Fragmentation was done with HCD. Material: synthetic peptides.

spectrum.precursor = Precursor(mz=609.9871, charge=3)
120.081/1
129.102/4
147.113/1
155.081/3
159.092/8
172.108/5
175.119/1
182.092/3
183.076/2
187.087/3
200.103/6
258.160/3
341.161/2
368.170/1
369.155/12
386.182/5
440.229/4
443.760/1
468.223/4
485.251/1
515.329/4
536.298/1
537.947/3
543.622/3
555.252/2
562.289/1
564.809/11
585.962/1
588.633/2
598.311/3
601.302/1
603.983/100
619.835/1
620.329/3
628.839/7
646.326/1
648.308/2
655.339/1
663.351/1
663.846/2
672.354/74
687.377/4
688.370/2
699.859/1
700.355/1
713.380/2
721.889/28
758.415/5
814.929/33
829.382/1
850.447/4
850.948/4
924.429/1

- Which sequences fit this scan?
  #1 QAWVSQGGGAKAGDLQVR | secure

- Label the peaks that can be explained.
  175.119: y1
515.329: y4
687.377: y6
758.415: y7
443.760: y8²⁺
536.298: y11²⁺
564.809: y12²⁺
628.839: y13²⁺
672.354: y14²⁺
721.889: y15²⁺
814.929: y16²⁺
543.622: y16³⁺
850.447: y17²⁺
200.103: b2
386.182: b3
485.251: b4
619.835: y13-H2O²⁺
620.329: y13-NH3²⁺
663.351: y14-H2O²⁺
663.846: y14-NH3²⁺
713.380: y15-NH3²⁺
182.092: b2-H2O
183.076: b2-NH3
368.170: b3-H2O
369.155: b3-NH3
468.223: b4-NH3
555.252: b5-NH3
924.429: b10-H2O
562.289: b12-H2O²⁺
648.308: b14-H2O²⁺
172.108: a2
603.983: parent-H2O³⁺
159.092: immonium W
850.948: y17²⁺ iso1